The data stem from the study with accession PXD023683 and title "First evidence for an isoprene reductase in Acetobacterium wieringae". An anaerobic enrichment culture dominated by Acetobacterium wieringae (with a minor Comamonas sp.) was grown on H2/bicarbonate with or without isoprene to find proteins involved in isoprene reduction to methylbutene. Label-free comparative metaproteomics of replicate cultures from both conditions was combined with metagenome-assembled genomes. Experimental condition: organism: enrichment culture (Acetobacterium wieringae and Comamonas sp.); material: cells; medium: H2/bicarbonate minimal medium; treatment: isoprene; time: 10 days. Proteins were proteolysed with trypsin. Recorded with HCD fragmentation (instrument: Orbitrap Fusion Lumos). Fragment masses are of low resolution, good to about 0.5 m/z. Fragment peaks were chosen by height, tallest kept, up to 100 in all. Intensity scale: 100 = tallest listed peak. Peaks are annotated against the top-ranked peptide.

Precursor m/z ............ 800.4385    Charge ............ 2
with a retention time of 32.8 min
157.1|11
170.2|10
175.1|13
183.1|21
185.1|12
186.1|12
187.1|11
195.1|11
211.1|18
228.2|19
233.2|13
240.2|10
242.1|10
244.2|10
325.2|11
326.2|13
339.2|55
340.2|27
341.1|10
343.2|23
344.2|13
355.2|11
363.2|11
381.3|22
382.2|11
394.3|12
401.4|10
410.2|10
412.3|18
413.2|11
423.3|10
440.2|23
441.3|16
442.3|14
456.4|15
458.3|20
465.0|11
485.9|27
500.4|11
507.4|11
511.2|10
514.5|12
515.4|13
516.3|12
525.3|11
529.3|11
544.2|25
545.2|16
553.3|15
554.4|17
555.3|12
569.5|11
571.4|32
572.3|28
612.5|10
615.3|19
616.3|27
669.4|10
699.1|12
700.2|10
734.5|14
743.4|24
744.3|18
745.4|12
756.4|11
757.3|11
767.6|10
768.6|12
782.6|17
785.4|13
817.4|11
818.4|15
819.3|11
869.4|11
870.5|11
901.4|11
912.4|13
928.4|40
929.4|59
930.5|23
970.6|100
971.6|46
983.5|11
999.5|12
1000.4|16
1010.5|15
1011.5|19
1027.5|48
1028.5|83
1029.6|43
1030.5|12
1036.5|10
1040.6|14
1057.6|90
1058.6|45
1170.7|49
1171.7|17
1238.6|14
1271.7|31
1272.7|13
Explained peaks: 175.1 y1+ +R, 401.4 y3+ +IL, 458.3 y4+ +G, 515.4 y5+ +G, 616.3 y6+ +T, 745.4 y7+ +E, 970.6 y9+ +PQ, 485.9 y9++, 1057.6 y10+ +S, 529.3 y10++, 1170.7 y11+ +I, 1271.7 y12+ +T, 157.1 b2+ +GV, 228.2 b3+ +A, 1040.6 y10-NH3+, 412.3 b5-H2O+, 525.3 b6-H2O+, 971.6 y9+ isotope, 1058.6 y10+ isotope, 1171.7 y11+ isotope, 1272.7 y12+ isotope
Sequence: GVATTISPQETGGILR
Reliability: 99%
Alternative assignments: -
Mods: none | Molecular formula: C68H118N20O24 | Explained intensity: 30% | Observed mass: 1598.862 Da | Stretches of unproven order: G1-V2, P8-Q9